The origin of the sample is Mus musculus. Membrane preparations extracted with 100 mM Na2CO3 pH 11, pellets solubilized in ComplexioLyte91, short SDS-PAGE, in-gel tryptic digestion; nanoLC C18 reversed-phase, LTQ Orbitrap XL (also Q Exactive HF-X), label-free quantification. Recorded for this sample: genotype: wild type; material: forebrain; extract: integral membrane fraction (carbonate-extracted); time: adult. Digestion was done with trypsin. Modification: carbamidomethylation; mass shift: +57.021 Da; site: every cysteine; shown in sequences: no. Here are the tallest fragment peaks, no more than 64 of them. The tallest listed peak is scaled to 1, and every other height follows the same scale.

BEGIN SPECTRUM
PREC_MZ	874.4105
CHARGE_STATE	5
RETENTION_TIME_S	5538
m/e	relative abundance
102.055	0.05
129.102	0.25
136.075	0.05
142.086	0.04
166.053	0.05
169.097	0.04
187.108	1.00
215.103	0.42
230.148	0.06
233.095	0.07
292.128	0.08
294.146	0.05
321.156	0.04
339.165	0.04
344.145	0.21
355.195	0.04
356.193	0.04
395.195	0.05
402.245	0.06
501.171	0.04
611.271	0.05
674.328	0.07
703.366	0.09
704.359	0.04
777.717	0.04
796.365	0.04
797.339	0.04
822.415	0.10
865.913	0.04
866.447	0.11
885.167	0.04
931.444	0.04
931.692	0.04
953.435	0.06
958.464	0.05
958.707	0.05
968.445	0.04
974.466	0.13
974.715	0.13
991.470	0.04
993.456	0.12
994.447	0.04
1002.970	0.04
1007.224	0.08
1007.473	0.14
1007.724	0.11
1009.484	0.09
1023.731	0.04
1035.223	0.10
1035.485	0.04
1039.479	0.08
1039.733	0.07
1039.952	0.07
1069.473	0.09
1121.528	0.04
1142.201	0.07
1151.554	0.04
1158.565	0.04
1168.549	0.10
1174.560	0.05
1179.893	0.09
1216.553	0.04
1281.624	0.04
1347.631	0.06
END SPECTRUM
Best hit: DVEMGNSVIEENEM[Oxidation]KKPYQLIAQDNEPEKPVADSETKM[Oxidation] [possible]; or DVEM[Oxidation]GNSVIEENEMKKPYQLIAQDNEPEKPVADSETKM[Oxidation] [unlikely]
Localization is not certain.
Taxon: Mus musculus
Ions assigned (first sequence):
102.055 E immonium
136.075 Y immonium
166.053 y1
187.108 a2
215.103 b2
230.148 y2-CH4SO
292.128 int. YQ
294.146 y2
344.145 b3
355.195 int. PEK
395.195 y3
611.271 y5
674.328 y12++
797.339 y7
993.456 y9
1009.484 y18++
1347.631 y12